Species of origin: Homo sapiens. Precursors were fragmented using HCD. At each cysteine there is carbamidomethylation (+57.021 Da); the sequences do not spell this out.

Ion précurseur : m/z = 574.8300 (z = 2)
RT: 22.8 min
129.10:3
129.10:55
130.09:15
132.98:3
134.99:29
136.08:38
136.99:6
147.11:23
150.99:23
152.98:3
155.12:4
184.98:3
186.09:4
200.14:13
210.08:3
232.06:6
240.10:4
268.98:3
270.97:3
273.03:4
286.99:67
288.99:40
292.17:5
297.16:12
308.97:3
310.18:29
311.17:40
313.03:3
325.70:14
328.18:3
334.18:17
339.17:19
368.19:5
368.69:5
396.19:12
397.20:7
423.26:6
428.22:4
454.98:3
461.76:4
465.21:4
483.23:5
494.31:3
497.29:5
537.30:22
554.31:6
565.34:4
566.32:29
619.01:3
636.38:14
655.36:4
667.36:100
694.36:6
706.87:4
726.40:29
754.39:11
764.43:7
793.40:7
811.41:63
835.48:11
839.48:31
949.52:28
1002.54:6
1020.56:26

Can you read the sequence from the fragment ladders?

Since the precursor at m/z 574.8300 has charge 2+, its neutral mass is 1147.645 Da.

y ions, from the C-terminus, starting at water plus a proton (19.018):
y1 147.11: +128.09 = K
y2 310.18: +163.07 = Y
y3 423.26: +113.08 = L/I
y4 494.31: +71.05 = A
y5 565.34: +71.03 = A
y6 636.38: +71.04 = A
y7 764.43: +128.05 = Q
y8 835.48: +71.05 = A
y9 949.52: +114.04 = N
y10 1020.56: +71.04 = A
Last y -> MH+ (whole peptide): 128.09 = K

The b ladder begins at 1.007 (a proton) and is read from the N-terminus:
b2 200.14: +199.13 = perhaps A + K (order unknown)
b(n) 655.36: +455.22 = an unresolved gap
b(n) 726.40: +71.04 = A
b(n) 839.48: +113.08 = L/I
b(n) 1002.54: +163.06 = Y
Last b ion to whole peptide (MH+, less water): 128.10 = K

The peptide comes out as KANAQAAALYK, calculated mass 1147.635 Da. Telling L from I takes more than these masses.

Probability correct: 0.99
Assignments: y1 (147.11) | y2 (310.18) | y3 (423.26) | y4 (494.31) | y5 (565.34) | y6 (636.38) | y7 (764.43) | y8 (835.48) | y9 (949.52) | y10 (1020.56) | b2 (200.14) | b7 (655.36) | b7++ (328.18) | b8 (726.40) | b9 (839.48) | b10 (1002.54) | y1-H2O (129.10) | y1-NH3 (130.09) | y2-H2O (292.17) | b3-NH3 (297.16) | b4-NH3 (368.19) | prec-NH3++ (566.32) | immonium Y (136.08)